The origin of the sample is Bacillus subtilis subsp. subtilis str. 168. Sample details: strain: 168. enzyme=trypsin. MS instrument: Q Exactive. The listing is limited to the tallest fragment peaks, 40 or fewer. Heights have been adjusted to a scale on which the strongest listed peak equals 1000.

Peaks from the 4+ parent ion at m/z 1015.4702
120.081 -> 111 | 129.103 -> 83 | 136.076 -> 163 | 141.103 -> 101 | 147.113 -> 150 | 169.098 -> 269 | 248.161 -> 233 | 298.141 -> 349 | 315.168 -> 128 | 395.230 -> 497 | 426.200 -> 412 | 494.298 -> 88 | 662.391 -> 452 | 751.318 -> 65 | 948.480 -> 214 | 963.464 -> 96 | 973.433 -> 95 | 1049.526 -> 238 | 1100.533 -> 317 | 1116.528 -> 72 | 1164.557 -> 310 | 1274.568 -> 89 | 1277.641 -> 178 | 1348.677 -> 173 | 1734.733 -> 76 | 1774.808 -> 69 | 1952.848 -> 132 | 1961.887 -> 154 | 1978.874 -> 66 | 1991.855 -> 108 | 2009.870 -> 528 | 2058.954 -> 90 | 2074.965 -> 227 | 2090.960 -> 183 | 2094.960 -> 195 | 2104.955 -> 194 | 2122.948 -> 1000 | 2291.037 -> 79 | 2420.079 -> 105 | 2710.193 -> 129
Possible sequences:
#1 RMQGYDVLHPM[+15.9949]GW[+31.9898]DAFGLPAEQYALDTGNDPAVFTK (80%)
#2 other (20%)
Ion assignments:
y(1): 147.11
y(2): 248.16
y(3): 395.23
y(4): 494.30
y(6): 662.39
y(9): 948.48
y(10): 1049.53
y(11): 1164.56
y(12): 1277.64
y(13): 1348.68
b(6): 751.32
b(8): 963.46
b(9): 1100.53
b(14): 1734.73
b(16): 1952.85
b(17): 2009.87
b(18): 2122.95
b(20): 2291.04
b(21): 2420.08
b(22) 2+: 1274.57
y(1)-H2O: 129.10
b(17)-H2O: 1991.86
b(18)-CH4SO: 2058.95
b(18)-H2O: 2104.96
a(18): 2094.96
PA-CO internal: 141.10
PA internal: 169.10
PAE internal: 298.14
PAEQ internal: 426.20
Imm-F: 120.08
Imm-Y: 136.08